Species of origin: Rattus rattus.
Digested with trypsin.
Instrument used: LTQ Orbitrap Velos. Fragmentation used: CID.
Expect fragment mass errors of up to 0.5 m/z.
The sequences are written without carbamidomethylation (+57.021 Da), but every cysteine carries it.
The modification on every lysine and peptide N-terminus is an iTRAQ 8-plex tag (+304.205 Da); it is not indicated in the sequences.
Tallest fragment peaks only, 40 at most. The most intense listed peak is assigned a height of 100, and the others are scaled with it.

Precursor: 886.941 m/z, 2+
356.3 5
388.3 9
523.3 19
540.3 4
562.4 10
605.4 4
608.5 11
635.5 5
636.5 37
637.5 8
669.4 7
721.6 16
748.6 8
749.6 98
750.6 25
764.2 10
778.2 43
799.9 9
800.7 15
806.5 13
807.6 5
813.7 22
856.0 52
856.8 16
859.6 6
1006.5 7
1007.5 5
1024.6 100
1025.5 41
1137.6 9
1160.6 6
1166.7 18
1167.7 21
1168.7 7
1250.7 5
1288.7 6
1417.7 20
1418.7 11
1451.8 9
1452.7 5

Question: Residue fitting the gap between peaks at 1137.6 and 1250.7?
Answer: The residue matching the gap of 113.1 is leucine or isoleucine (L/I), residue mass 113.1.

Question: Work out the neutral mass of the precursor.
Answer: 1771.867 Da, from (m/z − 1.00728) × 2.

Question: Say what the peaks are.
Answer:
m/z 1024.6: y9
m/z 749.6: b3
m/z 778.2: b10(2+)
m/z 1025.5: y9 13C
m/z 636.5: b2
m/z 750.6: b3 13C
m/z 813.7: b11(2+)
m/z 1417.7: b9
m/z 523.3: b1
m/z 721.6: a3
m/z 1418.7: b9 13C
m/z 608.5: a2
m/z 1137.6: y10
m/z 637.5: b2 13C
m/z 1006.5: y9-H2O
m/z 1288.7: b8
m/z 1160.6: b7
m/z 356.3: y3
m/z 1250.7: y11

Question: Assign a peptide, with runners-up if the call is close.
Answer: W(diox)LIPGQEQEHAE [0.90]